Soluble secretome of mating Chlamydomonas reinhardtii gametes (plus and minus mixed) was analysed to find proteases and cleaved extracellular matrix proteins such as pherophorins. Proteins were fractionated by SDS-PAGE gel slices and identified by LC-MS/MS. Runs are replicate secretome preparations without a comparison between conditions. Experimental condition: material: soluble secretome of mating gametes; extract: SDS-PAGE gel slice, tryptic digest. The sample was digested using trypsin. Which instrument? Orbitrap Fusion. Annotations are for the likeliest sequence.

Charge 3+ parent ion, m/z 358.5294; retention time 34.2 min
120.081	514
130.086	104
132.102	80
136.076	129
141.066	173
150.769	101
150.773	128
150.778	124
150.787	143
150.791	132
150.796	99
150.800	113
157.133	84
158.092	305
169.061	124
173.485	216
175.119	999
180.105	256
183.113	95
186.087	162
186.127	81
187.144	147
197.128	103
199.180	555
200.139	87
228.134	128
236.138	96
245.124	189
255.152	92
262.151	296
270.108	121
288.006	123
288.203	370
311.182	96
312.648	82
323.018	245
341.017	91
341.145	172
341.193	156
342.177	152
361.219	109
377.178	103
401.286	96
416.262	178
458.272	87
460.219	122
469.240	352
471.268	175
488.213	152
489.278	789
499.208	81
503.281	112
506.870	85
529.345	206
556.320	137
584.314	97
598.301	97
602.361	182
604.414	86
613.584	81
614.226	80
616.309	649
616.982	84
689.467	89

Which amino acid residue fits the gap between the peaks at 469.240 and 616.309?
Difference 147.069, in line with phenylalanine (F) (residue mass 147.068).

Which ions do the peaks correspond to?
y1 at 175.119, y2 at 262.151, y3^2+ at 180.105, y4 at 458.272, b5 at 469.240, b6 at 616.309, y1-NH3 at 158.092, y2-NH3 at 245.124, y3-H2O at 341.193, y3-NH3 at 342.177, b6-H2O at 598.301, internal PDG at 270.108, internal PDGA at 341.145, internal PDGAF at 488.213, immonium F at 120.081

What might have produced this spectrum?
1) KPDGAFVPSR (secure, 99%)

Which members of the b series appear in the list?
b5 and b6.

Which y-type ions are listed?
y1, y2, y3 and y4.

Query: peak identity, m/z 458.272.
m/z 458.272 is labelled y4, which refers to the last 4 residues (VPSR), charge 1+.

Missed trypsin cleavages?
The peptide contains none.